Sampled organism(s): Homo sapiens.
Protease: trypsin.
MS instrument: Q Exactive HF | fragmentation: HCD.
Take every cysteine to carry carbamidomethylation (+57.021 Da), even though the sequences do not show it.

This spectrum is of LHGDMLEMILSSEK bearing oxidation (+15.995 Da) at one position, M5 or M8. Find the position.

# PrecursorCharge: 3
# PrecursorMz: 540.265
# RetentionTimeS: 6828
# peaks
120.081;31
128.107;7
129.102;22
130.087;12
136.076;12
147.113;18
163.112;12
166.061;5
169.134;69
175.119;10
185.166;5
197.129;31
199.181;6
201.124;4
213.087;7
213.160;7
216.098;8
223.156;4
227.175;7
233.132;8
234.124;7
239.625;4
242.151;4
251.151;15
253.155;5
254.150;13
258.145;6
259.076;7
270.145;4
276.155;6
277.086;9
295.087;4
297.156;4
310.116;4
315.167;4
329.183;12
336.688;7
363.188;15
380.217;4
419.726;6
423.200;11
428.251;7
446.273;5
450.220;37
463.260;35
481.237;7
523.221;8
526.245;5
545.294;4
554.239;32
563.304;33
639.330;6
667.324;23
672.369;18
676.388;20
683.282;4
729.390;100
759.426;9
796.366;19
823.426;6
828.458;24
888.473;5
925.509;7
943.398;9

M8 accounts for b5 at 554.239, b6 at 667.324 and b7 at 796.366, which M5 cannot do. The site is M8: LHGDMLEM[+15.9949]ILSSEK.

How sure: high, 99%
Ion assignments: 450.220 is y4, 563.304 is y5, 554.239 is b5, 667.324 is b6, 129.102 is y1-18, 676.388 is y6, 796.366 is b7, 147.113 is y1, 251.151 is b2, 363.188 is y3, 130.087 is y1-17, 423.200 is b4, 943.398 is b8, 759.426 is y7-64, 639.330 is a6, 823.426 is y7, 258.145 is y2-18, 276.155 is y2, 526.245 is a5, 888.473 is y8-64, 545.294 is y5-18, 223.156 is a2, 310.116 is internal HGD